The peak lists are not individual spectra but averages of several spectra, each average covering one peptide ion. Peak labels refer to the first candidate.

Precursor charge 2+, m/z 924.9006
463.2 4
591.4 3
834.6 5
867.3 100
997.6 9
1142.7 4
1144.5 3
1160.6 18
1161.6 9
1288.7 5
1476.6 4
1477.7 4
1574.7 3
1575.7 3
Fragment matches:
834.6 y7
997.6 y8
1160.6 y9
1288.7 y10
867.3 y13²⁺
1144.5 b8
1574.7 b12
1142.7 y9-H2O
463.2 b4-H3PO4
591.4 b5-H3PO4
1476.6 b12-H3PO4
1161.6 y9+i
1477.7 b12-H3PO4+i
1575.7 b12+i
Sequence: DDS[+79.9663]YKYYESITEKK 98%
Calculated mass: 1847.7866 Da
Residues whose order the peaks leave open: D2-Y4, S9-E12

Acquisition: The sample was sourced from Plasmodium falciparum. Fragmented by CID. The fragment scans are low resolution (about ±0.5 m/z).